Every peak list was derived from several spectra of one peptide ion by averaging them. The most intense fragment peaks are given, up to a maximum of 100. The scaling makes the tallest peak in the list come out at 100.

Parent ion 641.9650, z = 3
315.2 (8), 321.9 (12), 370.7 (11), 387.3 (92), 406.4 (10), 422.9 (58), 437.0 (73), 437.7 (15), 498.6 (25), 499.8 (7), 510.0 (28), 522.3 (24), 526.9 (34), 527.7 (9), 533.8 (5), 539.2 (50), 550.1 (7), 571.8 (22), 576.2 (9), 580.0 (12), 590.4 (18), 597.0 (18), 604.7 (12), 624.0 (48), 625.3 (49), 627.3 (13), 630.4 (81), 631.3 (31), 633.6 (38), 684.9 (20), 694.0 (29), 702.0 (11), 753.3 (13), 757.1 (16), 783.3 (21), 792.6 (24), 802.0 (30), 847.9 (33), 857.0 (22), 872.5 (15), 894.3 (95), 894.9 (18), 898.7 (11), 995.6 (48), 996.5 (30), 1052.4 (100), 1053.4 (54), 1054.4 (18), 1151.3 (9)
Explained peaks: 539.2: y4; 783.3: y6 +ED; 498.6: y8^2 +PD; 1052.4: y9 +G; 526.9: y9^2; 576.2: y10^2 +V; 633.6: y11^2 +N; 422.9: y11^3; 702.0: y12^2 +H; 894.3: y16^2; 387.3: b7^2; 872.5: b8 +V; 437.0: b8^2; 522.3: b5 or y4-NH3; 753.3: b14-NH3^2 or b14-H2O^2; 1053.4: y9 isotope
Rank 1: HGQAQHNVGPDEDHNIR, 0.99
Matched intensity: 50% | Bonds covered: 8 of 16 | Protein: Probable phosphatase SPAC5H10.03 (SPAC5H10.03, Q09676) | Organism: Schizosaccharomyces pombe | Order not fixed by the main ion series: G2-Q5, P10-D11, E12-D13, H14-R17

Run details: The analysed material came from Schizosaccharomyces pombe. Acquired with CID fragmentation. Fragments were measured at unit resolution, so match them within 0.5 m/z.